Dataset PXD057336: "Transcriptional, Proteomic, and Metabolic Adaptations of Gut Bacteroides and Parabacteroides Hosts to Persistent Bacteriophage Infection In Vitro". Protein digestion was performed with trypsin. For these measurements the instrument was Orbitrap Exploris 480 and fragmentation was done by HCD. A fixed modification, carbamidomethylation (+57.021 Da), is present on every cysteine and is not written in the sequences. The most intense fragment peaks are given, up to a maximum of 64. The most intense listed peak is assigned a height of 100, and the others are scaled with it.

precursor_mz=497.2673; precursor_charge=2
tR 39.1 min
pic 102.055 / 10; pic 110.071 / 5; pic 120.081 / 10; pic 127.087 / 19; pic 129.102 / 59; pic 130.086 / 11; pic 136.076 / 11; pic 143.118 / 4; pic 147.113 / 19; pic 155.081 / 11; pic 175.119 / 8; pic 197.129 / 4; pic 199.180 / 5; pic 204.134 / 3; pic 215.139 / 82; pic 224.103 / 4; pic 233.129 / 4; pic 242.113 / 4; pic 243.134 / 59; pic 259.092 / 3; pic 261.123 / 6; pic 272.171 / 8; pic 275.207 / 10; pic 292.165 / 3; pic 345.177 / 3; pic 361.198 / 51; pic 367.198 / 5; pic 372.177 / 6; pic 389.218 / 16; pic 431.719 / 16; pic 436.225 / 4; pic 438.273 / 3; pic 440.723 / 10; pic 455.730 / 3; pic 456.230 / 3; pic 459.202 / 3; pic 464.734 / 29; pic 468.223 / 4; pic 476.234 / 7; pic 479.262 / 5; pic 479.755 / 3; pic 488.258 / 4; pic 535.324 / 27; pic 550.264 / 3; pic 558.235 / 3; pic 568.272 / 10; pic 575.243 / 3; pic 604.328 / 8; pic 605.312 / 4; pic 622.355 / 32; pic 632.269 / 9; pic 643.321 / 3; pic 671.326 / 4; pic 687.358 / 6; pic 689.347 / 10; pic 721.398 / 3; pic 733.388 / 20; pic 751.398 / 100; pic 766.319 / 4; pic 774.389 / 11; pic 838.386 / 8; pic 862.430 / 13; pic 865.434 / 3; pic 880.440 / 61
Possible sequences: {"LEESPYKK": 0.99}
Mods: none | Chemical formula: C45H72N10O15 | Calculated mass: 992.5179 Da | Matched intensity: 67% | Measured neutral mass: 992.520 Da | Residues the ladder does not order: none
What each peak is: y1 at 147.113, y2 at 275.207, y3 at 438.273, y4 at 535.324, y5 at 622.355, y6 at 751.398, y7 at 880.440, y7^2+ at 440.723, b2 at 243.134, b3 at 372.177, y1-H2O at 129.102, y1-NH3 at 130.086, y6-H2O at 733.388, y6-H2O^2+ at 367.198, y7-H2O at 862.430, y7-H2O^2+ at 431.719, a2 at 215.139, parent-H2O^2+ at 488.258, internal-PY-CO at 233.129, internal-EE at 259.092, internal-PY at 261.123, internal-YK at 292.165, internal-PYK at 389.218, E immonium at 102.055, Y immonium at 136.076